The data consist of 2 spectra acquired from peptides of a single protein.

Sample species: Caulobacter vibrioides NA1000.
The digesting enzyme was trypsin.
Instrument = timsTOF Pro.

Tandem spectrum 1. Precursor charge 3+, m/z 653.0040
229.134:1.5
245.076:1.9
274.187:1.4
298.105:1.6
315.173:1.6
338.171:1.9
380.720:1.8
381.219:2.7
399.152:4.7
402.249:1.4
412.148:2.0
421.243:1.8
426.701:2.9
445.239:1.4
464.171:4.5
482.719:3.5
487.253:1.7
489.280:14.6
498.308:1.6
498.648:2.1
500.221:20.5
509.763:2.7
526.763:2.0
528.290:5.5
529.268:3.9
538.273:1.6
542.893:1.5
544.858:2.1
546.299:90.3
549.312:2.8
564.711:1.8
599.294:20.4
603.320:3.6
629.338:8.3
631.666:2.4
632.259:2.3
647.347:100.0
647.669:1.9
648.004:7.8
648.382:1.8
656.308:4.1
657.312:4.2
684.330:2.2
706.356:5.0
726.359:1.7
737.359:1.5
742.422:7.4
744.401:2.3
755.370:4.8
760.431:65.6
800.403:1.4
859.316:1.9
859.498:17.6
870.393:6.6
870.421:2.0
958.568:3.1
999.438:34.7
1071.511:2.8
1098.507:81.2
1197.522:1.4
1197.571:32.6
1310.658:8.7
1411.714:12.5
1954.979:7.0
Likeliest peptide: [-17.0265]-QADTTRVDEVVITGSQVR
Probability: 0.99
Alternatives: nothing close
Fragment assignments:
- 245.076: int. DE
- 274.187: y2
- 298.105: b3
- 315.173: y6-H2O^2+
- 380.720: y7^2+
- 399.152: b4
- 402.249: y3
- 421.243: y8-H2O^2+
- 426.701: b8-H2O^2+
- 489.280: y4
- 500.221: b9^2+
- 528.290: y5-H2O
- 529.268: y5-NH3
- 546.299: y5
- 599.294: b11^2+
- 629.338: y6-H2O
- 647.347: y6
- 656.308: b6
- 706.356: b13^2+
- 726.359: b14-NH3^2+
- 737.359: b7-H2O
- 742.422: y7-H2O
- 755.370: b7
- 760.431: y7
- 859.498: y8
- 870.393: b8
- 958.568: y9
- 999.438: b9
- 1098.507: b10
- 1197.571: b11
- 1310.658: b12
- 1411.714: b13

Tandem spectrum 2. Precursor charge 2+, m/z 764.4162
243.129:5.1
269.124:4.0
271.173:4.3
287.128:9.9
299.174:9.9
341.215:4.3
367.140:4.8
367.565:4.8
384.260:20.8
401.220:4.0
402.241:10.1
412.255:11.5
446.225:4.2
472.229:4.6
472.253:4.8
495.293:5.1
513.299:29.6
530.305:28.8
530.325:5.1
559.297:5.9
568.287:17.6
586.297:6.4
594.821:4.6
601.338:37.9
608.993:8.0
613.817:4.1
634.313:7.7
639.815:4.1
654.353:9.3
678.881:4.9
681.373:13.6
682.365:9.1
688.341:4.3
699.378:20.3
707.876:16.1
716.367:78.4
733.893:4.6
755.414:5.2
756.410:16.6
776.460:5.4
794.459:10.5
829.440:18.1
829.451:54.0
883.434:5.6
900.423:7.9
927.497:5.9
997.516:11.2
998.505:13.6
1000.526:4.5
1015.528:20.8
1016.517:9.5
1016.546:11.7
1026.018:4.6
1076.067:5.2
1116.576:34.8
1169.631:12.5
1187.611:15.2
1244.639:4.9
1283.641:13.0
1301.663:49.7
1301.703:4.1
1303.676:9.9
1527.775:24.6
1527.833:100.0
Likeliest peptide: LLGGATWLDAQINR
Probability: 0.99
Alternatives: nothing close
Fragment assignments:
- 341.215: b4
- 384.260: a5
- 401.220: int. TWL
- 402.241: y3
- 412.255: b5
- 472.253: int. ATWL
- 495.293: b6-H2O
- 513.299: b6
- 530.305: y4
- 601.338: y5
- 613.817: y11-H2O^2+
- 681.373: b7-H2O
- 699.378: b7
- 707.876: y13^2+
- 716.367: y6
- 755.414: p-H2O^2+
- 794.459: b8-H2O
- 829.451: y7
- 927.497: b9
- 997.516: y8-H2O
- 998.505: y8-NH3
- 1015.528: y8
- 1116.576: y9
- 1187.611: y10
- 1244.639: y11
- 1283.641: y12-H2O
- 1301.663: y12
- 1527.833: p

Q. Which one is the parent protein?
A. TonB-dependent receptor (CCNA_03023, A0A0H3CAJ6).

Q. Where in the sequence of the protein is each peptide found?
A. QADTTRVDEVVITGSQVR (26-43), LLGGATWLDAQINR (589-602).

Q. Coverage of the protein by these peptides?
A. covered=32; length=721 residues; coverage=4%